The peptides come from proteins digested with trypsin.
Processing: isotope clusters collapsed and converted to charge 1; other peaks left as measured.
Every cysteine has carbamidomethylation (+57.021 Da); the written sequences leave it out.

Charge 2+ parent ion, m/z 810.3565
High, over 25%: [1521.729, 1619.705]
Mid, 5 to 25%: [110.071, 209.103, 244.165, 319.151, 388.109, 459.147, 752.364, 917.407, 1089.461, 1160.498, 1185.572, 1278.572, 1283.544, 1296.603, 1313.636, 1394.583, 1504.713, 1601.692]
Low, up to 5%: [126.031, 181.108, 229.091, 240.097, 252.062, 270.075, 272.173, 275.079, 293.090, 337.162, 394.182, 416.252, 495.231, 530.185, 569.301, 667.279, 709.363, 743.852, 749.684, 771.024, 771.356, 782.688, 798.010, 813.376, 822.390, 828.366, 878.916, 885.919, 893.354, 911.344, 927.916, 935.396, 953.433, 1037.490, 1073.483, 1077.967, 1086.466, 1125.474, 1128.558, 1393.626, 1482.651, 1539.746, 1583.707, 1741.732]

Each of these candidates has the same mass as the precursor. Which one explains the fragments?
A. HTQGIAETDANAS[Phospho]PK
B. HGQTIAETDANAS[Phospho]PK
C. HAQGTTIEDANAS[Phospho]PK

The answer is C.

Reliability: very high
Assigned peaks:
- 110.071: imm(H)
- 181.108: a2
- 209.103: b2
- 244.165: y2
- 319.151: b3-H2O
- 337.162: b3
- 394.182: b4
- 495.231: b5
- 569.301: y6-H3PO4
- 667.279: y6
- 709.363: b7
- 813.376: y8-H3PO4
- 911.344: y8
- 953.433: b9
- 1125.474: y10
- 1128.558: y11-H3PO4
- 1185.572: y12-H3PO4
- 1278.572: b13-H3PO4
- 1283.544: y12
- 1313.636: y13-H3PO4
- 1394.583: y13-NH3
- 1482.651: y14
- 1619.705: prec